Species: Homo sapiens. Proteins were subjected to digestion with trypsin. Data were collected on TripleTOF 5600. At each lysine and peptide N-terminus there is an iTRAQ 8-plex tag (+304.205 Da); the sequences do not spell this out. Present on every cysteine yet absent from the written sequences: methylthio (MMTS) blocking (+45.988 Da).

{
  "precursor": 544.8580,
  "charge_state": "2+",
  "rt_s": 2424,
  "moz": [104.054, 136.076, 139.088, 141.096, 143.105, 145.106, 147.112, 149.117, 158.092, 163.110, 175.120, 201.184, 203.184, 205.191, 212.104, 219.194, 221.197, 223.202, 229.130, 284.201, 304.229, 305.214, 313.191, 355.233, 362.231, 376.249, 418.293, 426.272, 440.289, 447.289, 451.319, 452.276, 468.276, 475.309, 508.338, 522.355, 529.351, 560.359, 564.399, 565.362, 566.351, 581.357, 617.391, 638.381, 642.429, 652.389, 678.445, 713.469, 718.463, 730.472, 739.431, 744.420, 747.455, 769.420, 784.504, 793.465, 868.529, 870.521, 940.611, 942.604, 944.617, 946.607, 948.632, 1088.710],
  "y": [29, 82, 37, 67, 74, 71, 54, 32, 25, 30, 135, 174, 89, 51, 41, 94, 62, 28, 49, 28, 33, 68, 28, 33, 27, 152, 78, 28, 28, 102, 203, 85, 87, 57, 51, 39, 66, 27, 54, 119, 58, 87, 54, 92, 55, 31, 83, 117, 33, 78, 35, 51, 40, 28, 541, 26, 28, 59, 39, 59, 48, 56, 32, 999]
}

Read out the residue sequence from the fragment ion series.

In neutral form, the 2+ precursor at m/z 544.8580 has a mass of 1087.701 Da.

From the C-terminus, the y series, with water plus one proton (19.018) as its origin:
y1 175.120: +156.102 = R
y 529.351: +354.231 = an open gap
y 642.429: +113.078 = L/I
y 713.469: +71.040 = A
Between the last y ion and the whole peptide (MH+): 375.24 = A with the terminal +304.21

b ions: N-terminus first, starting mass one proton (1.007):
b1 376.249: +375.242 = A with the terminal +304.21
b2 447.289: +71.040 = A
b4 617.391: +170.102 = possibly A + V, or G + L/I
b5 730.472: +113.081 = L/I
Gap from the last b ion to MH+ - H2O: 340.23 = an open gap

Joining the ladders at b 617.391 and y 529.351: 57.03 = G
Joining the ladders at b 730.472 and y 175.120: 184.12 = possibly A + L/I

The steps fix AALGL[gap 184.12]R, where a mass stands for residues that they leave open. Leu and Ile weigh the same, so both are written L.

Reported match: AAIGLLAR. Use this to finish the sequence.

Gap 184.12 -> LA (184.121)
Its calculated mass is 1087.702 Da, and the precursor gives 1087.701.

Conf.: almost certain
Matched peaks:
y1: 175.120
y5: 529.351
y6: 642.429
y7: 713.469
b1: 376.249
b2: 447.289
b4: 617.391
b5: 730.472
y1-NH3: 158.092
y2-NH3: 229.130
precursor: 1088.710
cleaved tag: 305.214